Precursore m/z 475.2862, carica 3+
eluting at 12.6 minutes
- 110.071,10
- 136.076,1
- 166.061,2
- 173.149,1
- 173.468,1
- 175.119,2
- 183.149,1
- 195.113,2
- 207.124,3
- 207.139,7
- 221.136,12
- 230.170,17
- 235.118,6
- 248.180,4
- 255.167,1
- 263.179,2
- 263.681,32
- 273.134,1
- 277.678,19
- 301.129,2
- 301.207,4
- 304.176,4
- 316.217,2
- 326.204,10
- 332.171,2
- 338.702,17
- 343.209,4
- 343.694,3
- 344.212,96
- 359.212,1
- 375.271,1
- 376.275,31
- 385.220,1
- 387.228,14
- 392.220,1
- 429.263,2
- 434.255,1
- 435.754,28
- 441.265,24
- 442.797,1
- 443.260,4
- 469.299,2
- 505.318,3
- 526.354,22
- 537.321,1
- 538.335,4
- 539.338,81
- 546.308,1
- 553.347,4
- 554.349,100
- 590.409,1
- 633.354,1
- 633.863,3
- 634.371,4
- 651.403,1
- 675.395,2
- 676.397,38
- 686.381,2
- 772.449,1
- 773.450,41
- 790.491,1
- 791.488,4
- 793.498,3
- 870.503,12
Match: [+229.1629]-NPLPPHYK[+229.1629] [0.99]
Modifications: a TMT 6/10/11-plex tag on the N-terminus and a TMT 6/10/11-plex tag on K8
Monoisotopic mass: 1422.8389 Da
Bond coverage: 7 of 7
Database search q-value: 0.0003
Protein match: Protein transport protein SEC23 (CTHT_0066370, G0SGH7)
Protein positions: 93-100
Taxon: Chaetomium thermophilum
Observed mass: 1422.837 Da
Assigned peaks: 376.275 y(1) | 539.338 y(2) | 676.397 y(3) | 338.702 y(3)^2 | 773.450 y(4) | 387.228 y(4)^2 | 870.503 y(5) | 435.754 y(5)^2 | 344.212 b(1) | 441.265 b(2) | 554.349 b(3) | 651.403 b(4) | 443.260 b(6)^2 | 537.321 b(3)-NH3 | 634.371 b(4)-NH3 | 434.255 b(6)-H2O^2 | 316.217 a(1) | 526.354 a(3) | 195.113 internal-PP | 207.124 internal-PH-CO | 235.118 internal-PH | 273.134 internal-HY-CO | 301.129 internal-HY | 332.171 internal-PPH | 110.071 immonium H | 136.076 immonium Y | 230.170 intact tag

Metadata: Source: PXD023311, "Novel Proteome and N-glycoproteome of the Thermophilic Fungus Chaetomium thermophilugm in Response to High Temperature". Organism(s): Thermochaetoides thermophila. Cleavage enzyme: trypsin. Instrument = Q Exactive Plus; fragmentation = HCD.